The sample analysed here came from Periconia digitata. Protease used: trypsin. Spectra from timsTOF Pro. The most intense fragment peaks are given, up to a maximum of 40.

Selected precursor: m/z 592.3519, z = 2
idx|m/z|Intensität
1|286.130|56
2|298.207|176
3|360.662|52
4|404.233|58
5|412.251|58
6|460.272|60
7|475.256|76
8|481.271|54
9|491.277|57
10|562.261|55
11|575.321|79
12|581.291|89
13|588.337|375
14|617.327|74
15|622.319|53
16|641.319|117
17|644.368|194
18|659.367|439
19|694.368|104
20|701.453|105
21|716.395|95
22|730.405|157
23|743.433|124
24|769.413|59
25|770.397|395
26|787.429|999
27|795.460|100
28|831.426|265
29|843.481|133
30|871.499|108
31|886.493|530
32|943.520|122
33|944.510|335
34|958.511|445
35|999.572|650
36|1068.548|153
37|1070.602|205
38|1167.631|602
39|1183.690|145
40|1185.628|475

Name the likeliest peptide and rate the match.
LAIVQAQALEK
Posterior probability: 0.99

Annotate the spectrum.
y4 = 460.272; y5 = 588.337; y6 = 659.367; y7 = 787.429; y8 = 886.493; y9 = 999.572; y10 = 1070.602; b3 = 298.207; b8 = 795.460; y7-18 = 769.413; y7-17 = 770.397; y9-18^2+ = 491.277; p = 1183.690; int. AIVQ = 412.251

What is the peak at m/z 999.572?
Assignment for m/z 999.572: y9, i.e. the last 9 residues (IVQAQALEK), charge 1+.

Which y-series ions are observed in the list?
y4, y5, y6, y7, y8, y9 and y10.

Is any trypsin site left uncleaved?
None.